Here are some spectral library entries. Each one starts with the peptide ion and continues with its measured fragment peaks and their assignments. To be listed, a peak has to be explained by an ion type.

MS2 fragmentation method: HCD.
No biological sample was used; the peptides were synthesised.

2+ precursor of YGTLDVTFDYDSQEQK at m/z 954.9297
129.102 9 y1-H2O
136.076 28 immonium Y
159.076 8 internal GT
187.143 9 internal TL-CO
215.139 9 internal TL
221.092 36 b2
257.160 8 y2-H2O
258.144 15 y2-NH3
275.170 18 y2
304.129 49 b3-H2O
322.140 61 b3
330.166 21 internal TLD
364.150 11 internal TFD
386.207 15 y3-H2O
387.188 21 y3-NH3
404.215 16 y3
417.211 11 b4-H2O
532.242 29 b5-H2O
550.251 26 b5
619.305 59 y5
734.333 30 y6
897.389 44 y7
1012.417 44 y8
1159.489 58 y9
1260.538 100 y10
1359.615 32 y11
1474.632 42 y12
1587.714 9 y13
Est. probability: 99%

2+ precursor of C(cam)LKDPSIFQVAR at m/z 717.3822
120.081 5 immonium F
133.043 3 a1
175.120 8 y1
183.112 4 internal SI-H2O
201.123 8 internal SI
242.187 3 internal LK
244.129 5 internal KD
246.127 45 a2
274.121 13 b2
402.217 3 b3
459.261 4 y8++
499.233 5 b4-H2O
500.221 7 b4-NH3
517.244 22 b4
580.826 10 y10++
620.351 8 y5
708.367 4 precursor-H2O++
708.862 5 precursor-NH3++
733.434 3 y6
820.466 6 y7
917.520 100 y8
1032.546 28 y9
1160.646 15 y10
Est. probability: 99%

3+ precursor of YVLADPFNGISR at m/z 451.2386
120.081 89 immonium F
136.076 30 immonium Y
157.133 6 internal LA-CO
185.129 8 internal LA
235.144 57 a2
244.140 22 y2-H2O
245.128 4 b2-H2O
262.152 7 y2
263.138 29 b2
273.656 4 y5++
300.155 18 internal LAD
359.172 6 internal PFN
360.156 5 internal DPF
375.235 9 y3
376.225 9 b3
386.710 6 y7-H2O++
387.203 17 y7-NH3++
395.714 21 y7++
431.190 11 internal ADPF
432.256 66 y4
447.261 4 b4
453.229 6 y8++
529.274 40 y5-NH3
544.276 22 b5-H2O
546.300 100 y5
562.287 33 b5
659.343 14 b6
676.336 10 y6-NH3
693.367 8 y6
773.396 7 y7-NH3
790.418 14 y7
806.409 5 b7
905.443 5 y8
Est. probability: 99%